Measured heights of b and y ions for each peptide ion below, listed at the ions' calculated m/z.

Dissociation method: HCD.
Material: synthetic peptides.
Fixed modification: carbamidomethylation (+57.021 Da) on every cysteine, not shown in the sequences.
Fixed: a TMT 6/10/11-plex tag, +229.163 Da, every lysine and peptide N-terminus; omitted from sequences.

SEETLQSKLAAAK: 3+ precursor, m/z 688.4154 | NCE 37
317.202 257 b1+
376.276 756 y1+
446.245 405 b2+
447.313 594 y2+
518.350 742 y3+
530.368 175 y6++
573.884 554 y7++
575.287 472 b3+
589.387 985 y4+
637.913 324 y8++
676.335 459 b4+
681.387 999 b8++
694.456 338 y9++
702.471 716 y5+
737.930 959 b9++
744.979 324 y10++
773.448 810 b10++
789.419 432 b5+
808.967 607 b11++
844.485 378 b12++
874.022 257 y12++
1004.510 175 b7+
1059.729 81 y6+
1146.761 108 y7+
1274.820 54 y8+
1474.852 54 b9+

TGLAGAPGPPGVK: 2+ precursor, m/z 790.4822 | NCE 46
331.218 500 b1+
376.276 789 y1+
388.239 999 b2+
501.323 699 b3+
532.366 180 y3+
572.361 589 b4+
629.382 989 b5+
700.419 310 b6+
726.471 380 y5+
783.493 150 y6+
797.472 30 b7+
854.493 100 b8+
880.545 150 y7+
951.582 10 y8+

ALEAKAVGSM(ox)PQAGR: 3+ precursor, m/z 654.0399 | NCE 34
175.119 666 y1+
301.207 666 b1+
414.291 333 b2+
486.318 666 b5++
521.837 999 b6++
528.289 333 y5+
543.334 666 b3+
571.371 999 b7++
599.882 333 b8++
614.371 333 b4+
643.398 666 b9++
716.915 333 b10++

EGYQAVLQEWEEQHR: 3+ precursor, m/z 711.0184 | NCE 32
175.119 230 y1+
312.178 70 y2+
416.234 50 b2+
440.236 120 y3+
442.704 60 y6++
507.225 40 y7++
569.279 170 y4+
571.255 40 y8++
579.298 140 b3+
627.797 50 y9++
698.322 250 y5+
707.356 400 b4+
778.393 999 b5+
877.462 679 b6+
884.401 390 y6+
990.546 290 b7+
1013.444 380 y7+
1118.604 70 b8+
1141.502 280 y8+
1247.647 80 b9+
1254.586 210 y9+
1353.655 30 y10+

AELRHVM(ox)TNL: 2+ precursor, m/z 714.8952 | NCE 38
246.145 174 y2+
301.207 434 b1+
347.193 87 y3+
418.751 348 b5++
430.250 999 b2+
468.285 825 b6++
541.803 391 b7++
543.334 261 b3+
649.348 434 b9++
699.435 478 b4+
836.494 130 b5+
999.540 130 y8+